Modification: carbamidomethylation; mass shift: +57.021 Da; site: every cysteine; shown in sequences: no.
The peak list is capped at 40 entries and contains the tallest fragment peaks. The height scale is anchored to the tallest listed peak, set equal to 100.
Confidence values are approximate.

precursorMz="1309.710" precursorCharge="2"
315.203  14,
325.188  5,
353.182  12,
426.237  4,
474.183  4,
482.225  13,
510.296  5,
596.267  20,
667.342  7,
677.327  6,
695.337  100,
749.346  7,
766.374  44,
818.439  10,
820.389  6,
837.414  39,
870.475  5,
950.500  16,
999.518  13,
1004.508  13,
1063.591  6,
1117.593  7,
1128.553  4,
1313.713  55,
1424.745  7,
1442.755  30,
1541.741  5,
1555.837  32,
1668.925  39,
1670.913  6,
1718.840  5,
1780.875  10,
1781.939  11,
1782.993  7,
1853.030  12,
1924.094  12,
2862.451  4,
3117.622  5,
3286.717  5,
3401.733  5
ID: (pyro)-QIGAENVAAIIIEPVLGEGGFIEPAK
ID confidence: 99%
Other possibilities: none in contention
Mods: cyclisation to pyroglutamate on the N-terminus; Theoretical neutral mass: 2617.4003 Da; Intensity explained: 84%; Backbone bonds with an ion: 14 of 25; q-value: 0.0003; Residues whose order the peaks leave open: Q1-A4, P14-V15, G17-E18, G19-E23, P24-K26
Ions assigned: b7+ 695.337 | y13+ 1313.713 | b8+ 766.374 | y16+ 1668.925 | b9+ 837.414 | y15+ 1555.837 | y14+ 1442.755 | b6+ 596.267 | b10+ 950.500 | y3+ 315.203 | y10+ 1004.508 | b5+ 482.225 | y19+ 1924.094 | b4+ 353.182 | y18+ 1853.030 | y8+ 818.439 | y14-H2O+ 1424.745 | a7+ 667.342 | y11+ 1117.593 | b8-NH3+ 749.346 | b9-NH3+ 820.389 | b7-H2O+ 677.327 | a4+ 325.188 | y4-H2O+ 426.237

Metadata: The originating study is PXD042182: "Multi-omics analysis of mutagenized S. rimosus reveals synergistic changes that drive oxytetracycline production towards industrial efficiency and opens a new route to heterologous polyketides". Derived from Streptomyces rimosus subsp. rimosus. Digested with trypsin. Data were collected on Q Exactive HF. Fragment peaks have been charge-reduced to 1+ wherever their charge could be determined.